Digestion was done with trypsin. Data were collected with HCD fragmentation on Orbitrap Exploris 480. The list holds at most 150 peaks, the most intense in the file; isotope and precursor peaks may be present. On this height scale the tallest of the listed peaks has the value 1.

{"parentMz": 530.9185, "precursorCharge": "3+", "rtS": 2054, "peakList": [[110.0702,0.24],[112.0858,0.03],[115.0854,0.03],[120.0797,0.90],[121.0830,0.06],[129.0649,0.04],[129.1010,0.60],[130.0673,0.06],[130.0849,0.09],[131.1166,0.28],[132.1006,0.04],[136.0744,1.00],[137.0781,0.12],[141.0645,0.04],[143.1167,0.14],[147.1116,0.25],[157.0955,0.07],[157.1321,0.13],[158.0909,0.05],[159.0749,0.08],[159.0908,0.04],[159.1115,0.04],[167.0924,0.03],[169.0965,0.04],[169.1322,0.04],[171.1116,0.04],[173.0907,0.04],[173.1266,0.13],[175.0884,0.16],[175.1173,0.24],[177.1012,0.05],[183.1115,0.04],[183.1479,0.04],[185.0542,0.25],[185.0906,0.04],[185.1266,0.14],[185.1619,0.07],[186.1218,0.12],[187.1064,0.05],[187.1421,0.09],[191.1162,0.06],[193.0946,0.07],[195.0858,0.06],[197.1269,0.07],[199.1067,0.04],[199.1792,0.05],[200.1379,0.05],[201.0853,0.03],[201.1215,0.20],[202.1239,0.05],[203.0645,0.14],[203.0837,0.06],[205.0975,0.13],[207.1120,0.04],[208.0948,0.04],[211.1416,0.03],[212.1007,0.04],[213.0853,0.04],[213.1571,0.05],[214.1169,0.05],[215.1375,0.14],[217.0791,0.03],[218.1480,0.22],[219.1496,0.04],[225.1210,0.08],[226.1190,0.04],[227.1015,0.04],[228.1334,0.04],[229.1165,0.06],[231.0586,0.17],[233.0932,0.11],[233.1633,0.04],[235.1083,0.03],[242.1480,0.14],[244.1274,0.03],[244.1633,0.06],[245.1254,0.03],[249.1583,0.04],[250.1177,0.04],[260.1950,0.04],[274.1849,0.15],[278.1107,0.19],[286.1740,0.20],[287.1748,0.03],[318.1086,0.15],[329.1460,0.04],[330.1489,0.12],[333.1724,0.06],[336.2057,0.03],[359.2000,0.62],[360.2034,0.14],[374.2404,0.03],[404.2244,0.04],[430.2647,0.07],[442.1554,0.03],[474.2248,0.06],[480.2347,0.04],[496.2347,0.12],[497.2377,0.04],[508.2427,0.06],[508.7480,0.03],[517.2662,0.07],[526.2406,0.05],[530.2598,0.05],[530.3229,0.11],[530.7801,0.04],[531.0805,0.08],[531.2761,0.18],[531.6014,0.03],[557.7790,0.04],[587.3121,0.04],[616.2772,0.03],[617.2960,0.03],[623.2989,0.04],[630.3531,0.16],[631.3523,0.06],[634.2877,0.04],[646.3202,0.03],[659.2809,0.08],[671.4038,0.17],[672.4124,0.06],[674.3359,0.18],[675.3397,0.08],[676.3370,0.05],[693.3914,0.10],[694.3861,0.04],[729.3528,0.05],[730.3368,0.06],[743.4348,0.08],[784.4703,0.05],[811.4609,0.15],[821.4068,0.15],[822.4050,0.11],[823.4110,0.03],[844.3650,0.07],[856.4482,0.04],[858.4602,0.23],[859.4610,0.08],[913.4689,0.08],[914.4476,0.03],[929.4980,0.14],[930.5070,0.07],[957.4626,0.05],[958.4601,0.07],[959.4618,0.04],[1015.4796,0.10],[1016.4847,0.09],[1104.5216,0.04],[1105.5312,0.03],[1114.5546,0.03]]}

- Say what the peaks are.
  [(120.0797, "immonium F"), (121.0830, "immonium F iso1"), (129.1010, "y1-H2O+"), (130.0849, "y1-NH3+"), (136.0744, "immonium Y"), (137.0781, "immonium Y iso1"), (147.1116, "y1+"), (167.0924, "y3++"), (200.1379, "y2-H2O+"), (201.1215, "y2-NH3+"), (202.1239, "y2-NH3+ iso1"), (203.0645, "a2+"), (218.1480, "y2+"), (219.1496, "y2+ iso1"), (231.0586, "b2+"), (330.1489, "y5++"), (333.1724, "y3+"), (404.2244, "int. AGKF"), (442.1554, "int. YYD"), (496.2347, "y4+"), (497.2377, "y4+ iso1"), (616.2772, "b6-H2O+"), (634.2877, "b6+"), (729.3528, "b7-H2O+"), (730.3368, "y6+"), (844.3650, "y7+"), (957.4626, "y8+"), (1104.5216, "y9+"), (1105.5312, "y9+ iso1")]

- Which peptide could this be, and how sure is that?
  DDAGKFLNAYYDAK
P(correct): 99%
Another precursor seems to contribute: LQTMVGHFSIDPSR/3 at m/z 529.94, with y1+ 175.1173, b2+ 242.1480, y3+ 359.2000, y4+ 474.2248, y5+ 587.3121, y6+ 674.3359, y7+ 821.4068, b8+ 914.4476, y8+ 958.4601, y9+ 1015.4796, b10+ 1114.5546